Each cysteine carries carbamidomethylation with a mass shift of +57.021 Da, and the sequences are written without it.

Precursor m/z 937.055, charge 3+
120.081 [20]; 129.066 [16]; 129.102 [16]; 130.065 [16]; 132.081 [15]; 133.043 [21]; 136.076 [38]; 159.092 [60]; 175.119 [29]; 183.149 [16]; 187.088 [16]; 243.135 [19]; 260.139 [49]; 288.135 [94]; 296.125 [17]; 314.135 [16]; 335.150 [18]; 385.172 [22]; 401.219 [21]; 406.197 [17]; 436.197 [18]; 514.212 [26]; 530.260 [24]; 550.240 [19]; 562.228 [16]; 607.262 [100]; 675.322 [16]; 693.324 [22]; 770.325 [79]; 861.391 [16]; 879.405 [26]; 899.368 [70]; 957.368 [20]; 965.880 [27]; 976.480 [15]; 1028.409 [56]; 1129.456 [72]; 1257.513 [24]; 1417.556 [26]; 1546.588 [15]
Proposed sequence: TWIEYWPSEAECQTEEYGNTCR
ID confidence: 99%
Other candidates: none
Modified residues: only the fixed ones
Molecular formula: C121H169N31O43S2
Calculated mass: 2808.1432 Da
Explained intensity: 87%
Cleavages seen: 17 of 21
From protein: Complement C3 (LOC127354389, A0A8C4HN87)
Stretches of unproven order: T1-W2, P7-A10
Labelled peaks:
133.043 → immonium C(cam)
136.076 → immonium Y
159.092 → immonium W
175.119 → y1
243.135 → internal IE
260.139 → a2
288.135 → b2
296.125 → internal PSE-H2O
314.135 → internal PSE
335.150 → y2
385.172 → internal PSEA
401.219 → b3
406.197 → internal IEY
436.197 → y3
514.212 → internal PSEAE
530.260 → b4
550.240 → y4
607.262 → y5
693.324 → b5
770.325 → y6
861.391 → b6-H2O
879.405 → b6
899.368 → y7
957.368 → y16-NH3 2+
965.880 → y16 2+
1028.409 → y8
1129.456 → y9
1257.513 → y10
1417.556 → y11
1546.588 → y12

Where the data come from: Taxonomy: Dicentrarchus labrax. The study characterises the serum proteome of European sea bass by shotgun proteomics and compares serum from fish vaccinated against red-spotted grouper nervous necrosis nodavirus (RGNNV) with serum from unvaccinated fish. Sample conditions: material: blood serum. The digesting enzyme was trypsin. Mass spectrometer: Orbitrap Exploris 480.